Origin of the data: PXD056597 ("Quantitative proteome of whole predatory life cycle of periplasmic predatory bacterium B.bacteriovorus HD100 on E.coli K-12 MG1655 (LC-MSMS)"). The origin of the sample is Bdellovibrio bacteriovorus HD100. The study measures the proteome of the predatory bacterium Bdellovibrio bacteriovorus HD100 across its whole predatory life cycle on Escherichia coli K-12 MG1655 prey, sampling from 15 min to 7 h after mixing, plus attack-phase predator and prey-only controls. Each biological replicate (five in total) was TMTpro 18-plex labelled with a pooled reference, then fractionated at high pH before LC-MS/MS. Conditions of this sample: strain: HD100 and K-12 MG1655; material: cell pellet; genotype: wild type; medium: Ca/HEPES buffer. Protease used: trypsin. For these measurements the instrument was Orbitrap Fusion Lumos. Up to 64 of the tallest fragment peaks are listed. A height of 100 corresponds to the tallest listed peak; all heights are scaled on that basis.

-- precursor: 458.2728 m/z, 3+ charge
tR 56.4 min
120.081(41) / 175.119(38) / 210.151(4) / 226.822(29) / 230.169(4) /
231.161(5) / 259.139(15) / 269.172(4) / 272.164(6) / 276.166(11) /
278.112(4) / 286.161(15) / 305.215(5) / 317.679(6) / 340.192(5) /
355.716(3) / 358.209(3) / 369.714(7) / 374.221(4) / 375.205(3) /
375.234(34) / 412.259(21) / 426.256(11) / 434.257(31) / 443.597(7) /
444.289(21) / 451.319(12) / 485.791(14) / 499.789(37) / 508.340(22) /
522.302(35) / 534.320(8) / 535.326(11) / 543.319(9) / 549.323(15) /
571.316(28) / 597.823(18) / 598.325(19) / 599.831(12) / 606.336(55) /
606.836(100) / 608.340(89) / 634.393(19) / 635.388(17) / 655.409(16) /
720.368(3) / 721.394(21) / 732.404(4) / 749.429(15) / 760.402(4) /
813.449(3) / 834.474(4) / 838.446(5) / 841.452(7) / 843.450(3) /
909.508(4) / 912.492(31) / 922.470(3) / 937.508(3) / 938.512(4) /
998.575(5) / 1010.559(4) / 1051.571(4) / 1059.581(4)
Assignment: [+304.2071]-RYNLFVTR (prob. 99%)
Modified residues: a TMTpro tag on the N-terminus | Elemental formula: C57[13C]7H102N16[15N]2O15 | Error: +1.3 ppm | Explained intensity: 35% | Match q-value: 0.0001 | Protein: Uncharacterized protein (Bd1687, Q6MME7) | Organism: Bdellovibrio bacteriovorus | Observed mass: 1371.797 Da | Residues the ladder does not order: none
Explained peaks:
120.081 F immonium
175.119 y1
231.161 b1^2+
259.139 y2-NH3
276.166 y2
305.215 tag ion
358.209 y3-NH3
369.714 b3^2+
375.234 y3
426.256 b4^2+
499.789 b5^2+
522.302 y4
549.323 b6^2+
635.388 y5
721.394 b3-NH3
732.404 y6-NH3
749.429 y6
834.474 b4-NH3
912.492 y7
998.575 b5